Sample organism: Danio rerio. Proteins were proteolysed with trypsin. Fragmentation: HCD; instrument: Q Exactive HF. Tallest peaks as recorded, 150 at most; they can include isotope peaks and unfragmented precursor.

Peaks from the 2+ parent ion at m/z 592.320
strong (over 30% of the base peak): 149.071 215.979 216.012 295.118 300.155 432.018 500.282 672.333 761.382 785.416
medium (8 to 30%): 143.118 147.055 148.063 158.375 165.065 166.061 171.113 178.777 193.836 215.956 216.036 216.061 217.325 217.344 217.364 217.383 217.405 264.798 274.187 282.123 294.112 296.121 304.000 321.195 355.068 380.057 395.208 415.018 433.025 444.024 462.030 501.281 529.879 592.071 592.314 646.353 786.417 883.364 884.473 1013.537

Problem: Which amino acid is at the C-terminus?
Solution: Arginine (R)

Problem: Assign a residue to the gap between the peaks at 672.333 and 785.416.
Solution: The gap amounts to 113.083; the matching residue is leucine or isoleucine (L/I) at residue mass 113.084.

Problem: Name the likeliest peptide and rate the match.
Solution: VAEVLGDPEVR
Conf.: 0.99
Not ruled out: none found

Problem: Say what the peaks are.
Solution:
143.12,a2
171.11,b2
274.19,y2
300.16,b3
500.28,y4
501.28,y4 isotope
672.33,y6
785.42,y7
786.42,y7 isotope

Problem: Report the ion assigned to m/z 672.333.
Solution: The peak at m/z 672.333 is assigned to y6, which represents the last 6 residues (GDPEVR), charge 1+.